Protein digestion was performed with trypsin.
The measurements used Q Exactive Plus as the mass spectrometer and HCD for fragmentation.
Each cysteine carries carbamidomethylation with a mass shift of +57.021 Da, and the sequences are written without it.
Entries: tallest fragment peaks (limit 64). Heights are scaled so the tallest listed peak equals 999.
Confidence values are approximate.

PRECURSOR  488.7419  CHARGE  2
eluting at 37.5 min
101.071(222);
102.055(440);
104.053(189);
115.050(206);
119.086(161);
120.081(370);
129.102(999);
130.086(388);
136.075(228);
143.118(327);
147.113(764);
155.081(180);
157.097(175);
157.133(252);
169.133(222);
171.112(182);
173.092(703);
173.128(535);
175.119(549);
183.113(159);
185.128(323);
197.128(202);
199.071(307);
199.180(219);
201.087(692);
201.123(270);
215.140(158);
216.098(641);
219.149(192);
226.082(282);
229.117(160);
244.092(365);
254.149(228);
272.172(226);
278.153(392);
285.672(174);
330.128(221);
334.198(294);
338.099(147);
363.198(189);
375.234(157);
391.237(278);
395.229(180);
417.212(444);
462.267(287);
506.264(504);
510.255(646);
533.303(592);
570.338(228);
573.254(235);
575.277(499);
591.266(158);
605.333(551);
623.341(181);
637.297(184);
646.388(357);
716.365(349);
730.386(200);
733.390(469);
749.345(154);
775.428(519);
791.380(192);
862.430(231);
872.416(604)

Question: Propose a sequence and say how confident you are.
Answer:
#1 NEQVDLMK (firm, 99%)

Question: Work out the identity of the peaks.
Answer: y1-H2O (129.102) | y1 (147.113) | a2 (216.098) | y5 (605.333) | y4 (506.264) | y6 (733.390) | Imm-E (102.055) | y2 (278.153) | y1-NH3 (130.086) | b2 (244.092) | y6-NH3 (716.365) | b2-H2O (226.082) | y3 (391.237) | y7 (862.430) | Imm-Q (101.071) | Imm-M (104.053)

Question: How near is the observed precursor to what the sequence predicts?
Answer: The theoretical value, m/z 488.7420, yields a relative error of -0.3 ppm.

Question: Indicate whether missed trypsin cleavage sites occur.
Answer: None.

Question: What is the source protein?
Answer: Single-stranded DNA binding protein Ssb-like OB fold domain-containing protein (AXG93_583s1020, A0A176W285), residues 178 to 185 (other genes whose proteins hold it: 1).